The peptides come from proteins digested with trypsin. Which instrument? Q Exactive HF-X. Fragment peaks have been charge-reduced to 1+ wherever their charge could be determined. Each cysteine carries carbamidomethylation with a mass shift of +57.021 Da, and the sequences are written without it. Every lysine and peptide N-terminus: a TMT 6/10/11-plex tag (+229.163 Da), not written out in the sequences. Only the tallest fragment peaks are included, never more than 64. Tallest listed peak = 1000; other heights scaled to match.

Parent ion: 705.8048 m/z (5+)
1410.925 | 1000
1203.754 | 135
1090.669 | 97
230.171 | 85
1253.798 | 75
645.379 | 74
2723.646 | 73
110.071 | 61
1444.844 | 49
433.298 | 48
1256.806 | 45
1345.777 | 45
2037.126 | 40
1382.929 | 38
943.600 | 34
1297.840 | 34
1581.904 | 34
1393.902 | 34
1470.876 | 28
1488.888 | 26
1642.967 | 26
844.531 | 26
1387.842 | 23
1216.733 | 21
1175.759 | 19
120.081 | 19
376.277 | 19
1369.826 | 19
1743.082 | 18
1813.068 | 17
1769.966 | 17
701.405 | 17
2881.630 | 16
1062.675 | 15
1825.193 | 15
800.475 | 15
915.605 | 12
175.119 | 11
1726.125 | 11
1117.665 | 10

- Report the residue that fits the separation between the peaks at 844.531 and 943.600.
  Difference 99.069, in line with valine (V) (residue mass 99.068).

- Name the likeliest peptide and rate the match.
  QKEVFLPSTPGLGMHVEVKDPDGK
Confidence in the match: 99%

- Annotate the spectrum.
  imm. H	110.071
imm. F	120.081
cleaved tag	230.171
y1	376.277
y2	433.298
y4	645.379
internal EVKD	701.405
b3	844.531
a4	915.605
b4	943.600
a5	1062.675
b5	1090.669
y6	1117.665
a6	1175.759
b6	1203.754
y7	1216.733
y8	1345.777
b8-18	1369.826
b8	1387.842
y9	1444.844
b9-18	1470.876
b9	1488.888
y10	1581.904
b11	1642.967
y12	1769.966
b13	1813.068
y15	2037.126

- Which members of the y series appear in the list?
  y1, y2, y4, y6, y7, y8, y9, y10, y12 and y15.